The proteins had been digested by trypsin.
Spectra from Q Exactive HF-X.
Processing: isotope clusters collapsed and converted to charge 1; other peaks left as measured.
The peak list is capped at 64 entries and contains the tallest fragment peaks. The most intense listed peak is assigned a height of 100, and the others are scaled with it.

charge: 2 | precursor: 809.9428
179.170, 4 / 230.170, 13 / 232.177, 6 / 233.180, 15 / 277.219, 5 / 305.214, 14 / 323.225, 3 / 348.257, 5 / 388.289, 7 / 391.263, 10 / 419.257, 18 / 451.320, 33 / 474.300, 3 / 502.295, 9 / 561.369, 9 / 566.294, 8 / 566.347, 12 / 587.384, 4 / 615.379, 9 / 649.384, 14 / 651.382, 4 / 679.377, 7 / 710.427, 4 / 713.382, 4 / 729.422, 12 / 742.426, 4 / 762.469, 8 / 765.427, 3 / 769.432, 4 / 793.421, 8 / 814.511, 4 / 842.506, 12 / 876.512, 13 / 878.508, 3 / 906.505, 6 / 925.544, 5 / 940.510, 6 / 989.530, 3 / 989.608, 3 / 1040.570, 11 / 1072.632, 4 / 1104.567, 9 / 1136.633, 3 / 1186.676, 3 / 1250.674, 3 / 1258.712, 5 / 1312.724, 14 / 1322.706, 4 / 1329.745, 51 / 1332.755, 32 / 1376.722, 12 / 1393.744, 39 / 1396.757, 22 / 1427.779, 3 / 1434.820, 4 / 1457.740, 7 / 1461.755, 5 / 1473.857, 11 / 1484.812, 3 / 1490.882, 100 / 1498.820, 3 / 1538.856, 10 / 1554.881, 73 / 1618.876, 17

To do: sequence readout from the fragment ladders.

Precursor record: m/z 809.9428 | charge 2+ | neutral mass 1617.871 Da.

y series, C-terminal end first, starting from the mass of water plus a proton (19.018):
y1 451.320: +432.302 = K(+304.21)
y2 566.347: +115.027 = D
y3 713.382: +147.035 = M(+15.99)
y5 940.510: +227.128 = a gap, perhaps A + R, or L/I + N, or Q + V
From the final y ion to the full peptide (MH+): 678.37 = an unresolved gap

From the N-terminus, the b series, with one proton (1.007) as its origin:
b1 419.257: +418.250 = N with the terminal +304.21
b2 566.294: +147.037 = M(+15.99)
b3 679.377: +113.083 = L/I
b4 793.421: +114.044 = N
b5 906.505: +113.084 = L/I
From the last b ion to the whole peptide (MH+ - H2O): 694.36 = an unresolved gap

Record: peptide [+304.2071]-NM[+15.9949]INLM[+15.9949]DK[+304.2071], matched; mass 1617.872 Da, calculated. Telling L from I takes more than these masses.

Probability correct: 99%
Annotated peaks: 451.32 y1; 419.26 b1; 1618.88 precursor; 649.38 y3-CH4SO; 305.21 tag ion; 876.51 y5-CH4SO; 729.42 b4-CH4SO; 566.35 y2; 842.51 b5-CH4SO; 391.26 a1; 502.30 b2-CH4SO; 615.38 b3-CH4SO; 1104.57 b7-CH4SO; 566.29 b2; 793.42 b4; 762.47 y4-CH4SO; 679.38 b3; 906.51 b5; 940.51 y5; 651.38 a3; 713.38 y3; 878.51 a5; 765.43 a4; 1136.63 y7-CH4SO